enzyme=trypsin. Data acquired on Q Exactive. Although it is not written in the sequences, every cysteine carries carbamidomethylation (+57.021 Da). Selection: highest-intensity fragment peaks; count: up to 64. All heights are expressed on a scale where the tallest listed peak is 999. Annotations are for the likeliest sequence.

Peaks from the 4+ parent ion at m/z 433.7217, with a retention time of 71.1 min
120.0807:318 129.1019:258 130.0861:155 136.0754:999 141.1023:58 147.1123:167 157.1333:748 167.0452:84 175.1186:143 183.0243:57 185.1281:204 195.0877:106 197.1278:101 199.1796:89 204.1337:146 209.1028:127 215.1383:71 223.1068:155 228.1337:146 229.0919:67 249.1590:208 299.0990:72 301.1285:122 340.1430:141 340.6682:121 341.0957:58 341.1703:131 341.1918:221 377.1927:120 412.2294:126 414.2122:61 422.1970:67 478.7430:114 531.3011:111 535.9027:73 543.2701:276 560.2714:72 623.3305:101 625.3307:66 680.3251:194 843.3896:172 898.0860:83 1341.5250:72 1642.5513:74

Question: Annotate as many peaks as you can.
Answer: y1 (147.11), y2 (204.13), y3 (341.19), y4 (412.23), y5 (543.27), y6 (680.33), y6(2+) (340.67), y7 (843.39), y7(2+) (422.20), y8(2+) (478.74), y9(2+) (560.27), b2 (185.13), y1-H2O (129.10), y1-NH3 (130.09), a2 (157.13), internal HG (195.09), internal AH (209.10), internal LN (228.13), internal NN (229.09), internal YH (301.13), internal HMA (340.14), internal LYH (414.21), imm. Y (136.08)

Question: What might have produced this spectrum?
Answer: ALLNNSYLYHMAHGK
ID confidence: confident, 99%

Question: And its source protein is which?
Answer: Dihydrolipoyl dehydrogenase (DLD, A0A671UEK6), residues 89 to 103.

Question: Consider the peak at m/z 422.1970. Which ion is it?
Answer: m/z 422.1970: y7(2+), the last 7 residues (YHMAHGK), charge 2+.

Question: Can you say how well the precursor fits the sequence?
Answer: That is an error of +0.8 ppm, since the calculated m/z is 433.7213.